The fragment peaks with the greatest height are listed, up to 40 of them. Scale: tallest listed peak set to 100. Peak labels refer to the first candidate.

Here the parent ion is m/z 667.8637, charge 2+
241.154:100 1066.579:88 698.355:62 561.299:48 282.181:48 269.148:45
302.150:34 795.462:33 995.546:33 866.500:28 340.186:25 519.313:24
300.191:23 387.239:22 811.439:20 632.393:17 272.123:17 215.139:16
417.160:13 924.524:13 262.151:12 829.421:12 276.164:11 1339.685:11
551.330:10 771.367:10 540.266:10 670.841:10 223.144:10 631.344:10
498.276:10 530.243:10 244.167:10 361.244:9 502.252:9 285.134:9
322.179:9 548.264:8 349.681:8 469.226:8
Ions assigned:
internal-TI: 215.139
a2: 241.154
b2: 269.148
internal-AEA: 272.123
b3-H2O: 322.179
b3: 340.186
y3: 361.244
b4: 469.226
y9^2: 498.276
y5: 519.313
b5: 540.266
y6: 632.393
y7: 795.462
y8: 866.500
y9: 995.546
y10: 1066.579
What it could be:
#1 (+26.02)-EIAEAYLGTTIK (prob. 0.90)
Cleavages seen: 7 of 11 | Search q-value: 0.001 | Protein match: Heat shock 70 kDa protein 3 (HSP70-3, O65719) | Protein positions: 133-144 | Species: Arabidopsis thaliana | Measured neutral mass: 1333.713 Da

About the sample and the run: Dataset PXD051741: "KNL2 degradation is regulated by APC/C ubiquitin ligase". The sample was sourced from Arabidopsis thaliana. Experimental condition: extract: IgG bead affinity purification, in-gel tryptic digest. The proteins were cleaved with trypsin. Data were collected on maXis.